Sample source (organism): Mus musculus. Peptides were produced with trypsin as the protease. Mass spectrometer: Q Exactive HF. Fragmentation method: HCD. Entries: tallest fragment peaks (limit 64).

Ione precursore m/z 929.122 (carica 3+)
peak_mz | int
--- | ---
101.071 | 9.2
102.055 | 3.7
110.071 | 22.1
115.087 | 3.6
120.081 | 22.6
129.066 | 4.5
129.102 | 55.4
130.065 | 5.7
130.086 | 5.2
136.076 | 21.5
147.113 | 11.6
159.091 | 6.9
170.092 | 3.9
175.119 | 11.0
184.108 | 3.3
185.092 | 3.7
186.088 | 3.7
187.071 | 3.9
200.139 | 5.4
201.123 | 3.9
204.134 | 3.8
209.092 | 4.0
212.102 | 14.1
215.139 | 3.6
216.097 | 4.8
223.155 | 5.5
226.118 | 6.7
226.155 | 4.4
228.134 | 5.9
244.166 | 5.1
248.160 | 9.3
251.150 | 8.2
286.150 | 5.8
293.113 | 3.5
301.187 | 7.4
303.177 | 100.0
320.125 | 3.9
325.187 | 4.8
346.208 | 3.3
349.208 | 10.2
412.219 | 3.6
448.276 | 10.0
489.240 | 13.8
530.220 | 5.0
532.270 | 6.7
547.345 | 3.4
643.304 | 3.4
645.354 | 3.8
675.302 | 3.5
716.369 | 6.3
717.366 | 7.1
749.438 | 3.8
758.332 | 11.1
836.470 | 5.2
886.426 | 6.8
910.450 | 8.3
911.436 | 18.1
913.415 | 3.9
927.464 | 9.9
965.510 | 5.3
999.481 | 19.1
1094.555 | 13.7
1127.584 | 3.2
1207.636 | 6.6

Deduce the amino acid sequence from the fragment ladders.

The precursor m/z of 929.122 at charge 3+ translates to a neutral mass of 2784.344 Da.

y series, C-terminal residue first, counted from water plus a proton (19.018):
y1 147.113: +128.095 = K
y2 248.160: +101.047 = T
y3 349.208: +101.048 = T
y4 448.276: +99.068 = V
y5 547.345: +99.069 = V
y7 749.438: +202.093 = possibly A + M, or C + V, or T + T
y8 836.470: +87.032 = S
y9 965.510: +129.040 = E
y10 1094.555: +129.045 = E
y11 1207.636: +113.081 = L/I
Subtract the last y ion from the whole peptide (MH+): 1577.72 = an open gap

From the N-terminus, the b series, with one proton (1.007) as its origin:
b? 530.220: +529.213 = an open gap
b? 643.304: +113.084 = L/I
b? 758.332: +115.028 = D
b? 886.426: +128.094 = K

Across the two ladders, b 886.426 to the complement of y 1207.636: 692.30 = an open gap

From these steps alone: [529.213 Da]LDK[692.30 Da]LEES[202.093 Da]VVTTK. Mass does not tell L from I, so L stands for either.

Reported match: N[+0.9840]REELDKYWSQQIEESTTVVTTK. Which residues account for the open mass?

529.213 = N[+0.9840]REE (calculated 529.213)
692.30 = YWSQQ (calculated 692.292)
202.093 = TT (calculated 202.095)
Calculated mass 2784.345 Da; observed 2784.344 Da.

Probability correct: 0.95
Peaks accounted for: immonium Q at 101.071, immonium E at 102.055, y1-18 at 129.102, y1-17 at 130.086, immonium Y at 136.076, y1 at 147.113, immonium W at 159.091, y2 at 248.160, y3 at 349.208, y4 at 448.276, b4 at 530.220, y5 at 547.345, b5 at 643.304, y7 at 749.438, b6 at 758.332, y8 at 836.470, b7 at 886.426, y9 at 965.510, y10 at 1094.555, y11 at 1207.636